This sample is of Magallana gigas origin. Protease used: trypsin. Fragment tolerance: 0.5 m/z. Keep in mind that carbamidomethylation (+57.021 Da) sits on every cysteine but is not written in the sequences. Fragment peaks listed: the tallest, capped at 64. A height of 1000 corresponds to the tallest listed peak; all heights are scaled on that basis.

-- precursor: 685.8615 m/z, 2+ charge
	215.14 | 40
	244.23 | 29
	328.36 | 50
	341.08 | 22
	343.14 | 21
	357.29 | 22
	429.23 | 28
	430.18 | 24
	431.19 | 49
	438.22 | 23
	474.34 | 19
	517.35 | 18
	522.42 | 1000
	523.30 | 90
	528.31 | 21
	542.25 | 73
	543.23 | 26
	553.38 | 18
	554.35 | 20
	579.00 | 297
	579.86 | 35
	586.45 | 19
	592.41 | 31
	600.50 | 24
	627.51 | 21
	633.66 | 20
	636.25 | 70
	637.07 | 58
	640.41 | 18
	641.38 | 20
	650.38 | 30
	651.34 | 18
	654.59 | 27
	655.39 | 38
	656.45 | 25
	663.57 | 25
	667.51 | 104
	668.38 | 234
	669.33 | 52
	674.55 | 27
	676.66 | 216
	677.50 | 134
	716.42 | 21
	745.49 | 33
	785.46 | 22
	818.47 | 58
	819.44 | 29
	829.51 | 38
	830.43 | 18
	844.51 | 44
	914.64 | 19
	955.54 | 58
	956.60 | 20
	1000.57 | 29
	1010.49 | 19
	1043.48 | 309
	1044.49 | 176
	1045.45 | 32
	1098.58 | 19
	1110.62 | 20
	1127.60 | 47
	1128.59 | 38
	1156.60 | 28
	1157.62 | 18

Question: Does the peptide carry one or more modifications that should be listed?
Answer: Yes, it is modified: oxidation on M9.

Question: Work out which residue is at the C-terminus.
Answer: Arginine, symbol R.

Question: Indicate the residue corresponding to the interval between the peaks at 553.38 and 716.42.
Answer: It works out to 163.04, which fits tyrosine (Y) (residue mass 163.06).

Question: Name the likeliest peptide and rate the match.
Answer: TLLPQYLGM[Oxidation]YR
Assignment confidence: almost certain, 98%

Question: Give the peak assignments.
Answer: 215.14 = b2 | 522.42 = y8++ | 542.25 = y4 | 543.23 = y4 isotope | 553.38 = b5 | 579.00 = y9++ | 655.39 = y5 | 676.66 = p-H2O++ | 716.42 = b6 | 818.47 = y6 | 819.44 = y6 isotope | 829.51 = b7 | 830.43 = b7 isotope | 1043.48 = y8 | 1044.49 = y8 isotope | 1156.60 = y9 | 1157.62 = y9 isotope

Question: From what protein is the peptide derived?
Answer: 1-phosphatidylinositol-5-phosphate 4-kinase (A0A8W8M7W2), residues 168 to 178; it is shared, with other genes numbering 2.

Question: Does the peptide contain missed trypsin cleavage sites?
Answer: Zero missed sites.